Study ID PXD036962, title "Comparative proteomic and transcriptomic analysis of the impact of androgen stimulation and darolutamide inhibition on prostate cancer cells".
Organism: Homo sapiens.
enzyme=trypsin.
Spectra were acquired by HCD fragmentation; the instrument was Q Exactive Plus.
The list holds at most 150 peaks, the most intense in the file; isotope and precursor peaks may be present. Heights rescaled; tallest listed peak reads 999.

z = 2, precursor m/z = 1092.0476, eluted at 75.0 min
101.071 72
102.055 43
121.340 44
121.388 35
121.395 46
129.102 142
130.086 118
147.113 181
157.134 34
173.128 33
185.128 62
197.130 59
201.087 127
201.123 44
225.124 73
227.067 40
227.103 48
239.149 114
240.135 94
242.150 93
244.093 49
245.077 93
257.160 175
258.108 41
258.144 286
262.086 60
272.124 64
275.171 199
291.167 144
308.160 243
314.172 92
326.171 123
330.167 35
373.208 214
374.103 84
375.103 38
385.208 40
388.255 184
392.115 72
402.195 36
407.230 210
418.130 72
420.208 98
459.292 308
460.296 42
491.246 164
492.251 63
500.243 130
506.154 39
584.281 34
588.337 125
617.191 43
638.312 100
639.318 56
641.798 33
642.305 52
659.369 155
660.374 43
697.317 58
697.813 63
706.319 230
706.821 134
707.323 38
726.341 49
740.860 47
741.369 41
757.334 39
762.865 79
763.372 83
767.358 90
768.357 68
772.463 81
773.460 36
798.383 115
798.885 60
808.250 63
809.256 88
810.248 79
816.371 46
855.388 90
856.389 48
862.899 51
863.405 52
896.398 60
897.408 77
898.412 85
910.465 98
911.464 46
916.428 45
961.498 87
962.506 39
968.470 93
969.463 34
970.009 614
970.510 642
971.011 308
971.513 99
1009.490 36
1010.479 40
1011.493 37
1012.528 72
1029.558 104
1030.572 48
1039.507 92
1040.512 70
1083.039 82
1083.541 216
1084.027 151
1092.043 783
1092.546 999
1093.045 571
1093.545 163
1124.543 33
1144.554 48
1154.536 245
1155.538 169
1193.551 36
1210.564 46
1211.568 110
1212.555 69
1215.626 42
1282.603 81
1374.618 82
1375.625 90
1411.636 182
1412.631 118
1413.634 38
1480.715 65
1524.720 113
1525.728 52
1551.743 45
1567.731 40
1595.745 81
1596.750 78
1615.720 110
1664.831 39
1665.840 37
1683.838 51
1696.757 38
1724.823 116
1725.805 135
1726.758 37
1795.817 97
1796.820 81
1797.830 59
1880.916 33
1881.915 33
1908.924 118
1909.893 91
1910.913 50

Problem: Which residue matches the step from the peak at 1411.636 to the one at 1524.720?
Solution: The gap is 113.084, which matches leucine or isoleucine (L/I), residue mass 113.084.

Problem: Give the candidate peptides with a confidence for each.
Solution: EDVRPEEIADQELAEALQK
Match confidence: 99%

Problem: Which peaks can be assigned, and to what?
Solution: 101.071: imm Q | 102.055: a1 | 129.102: y1-H2O | 130.086: y1-NH3 | 147.113: y1 | 157.134: int. IA-CO | 185.128: int. IA | 201.087: int. AE | 227.067: b2-H2O | 227.103: int. PE | 242.150: int. LQ | 244.093: int. DQ | 245.077: b2 | 257.160: y2-H2O | 258.108: int. QE | 258.144: y2-NH3 | 272.124: int. AEA | 275.171: y2 | 314.172: int. EIA | 385.208: int. LAEA | 388.255: y3 | 459.292: y4 | 460.296: y4 isotope | 500.243: b4 | 588.337: y5 | 641.798: b11^2+ | 659.369: y6 | 660.374: y6 isotope | 697.317: b12-H2O^2+ | 697.813: b12-NH3^2+ | 706.319: b12^2+ | 706.821: b12^2+ isotope | 707.323: b12^2+ 2nd isotope | 726.341: b6 | 762.865: b13^2+ | 763.372: b13^2+ isotope | 772.463: y7 | 773.460: y7 isotope | 798.383: b14^2+ | 798.885: b14^2+ isotope | 855.388: b7 | 856.389: b7 isotope | 862.899: b15^2+ | 863.405: b15^2+ isotope | 898.412: b16^2+ | 961.498: y17-NH3^2+ | 968.470: b8 | 970.009: y17^2+ | 970.510: y17^2+ isotope | 971.011: y17^2+ 2nd isotope | 971.513: y17^2+ 3rd isotope | 1010.479: b18-NH3^2+ | 1012.528: y9-NH3 | 1029.558: y9 | 1039.507: b9 | 1040.512: b9 isotope | 1083.039: prec-H2O^2+ | 1083.541: prec-NH3^2+ | 1092.043: prec^2+ | 1092.546: prec^2+ isotope | 1093.045: prec^2+ 2nd isotope | 1093.545: prec^2+ 3rd isotope | 1154.536: b10 | 1155.538: b10 isotope | 1215.626: y11 | 1282.603: b11 | 1411.636: b12 | 1412.631: b12 isotope | 1413.634: b12 2nd isotope | 1524.720: b13 | 1525.728: b13 isotope | 1595.745: b14 | 1596.750: b14 isotope | 1683.838: y15 | 1724.823: b15 | 1795.817: b16 | 1796.820: b16 isotope | 1797.830: b16 2nd isotope | 1880.916: a17 | 1881.915: a17 isotope | 1908.924: b17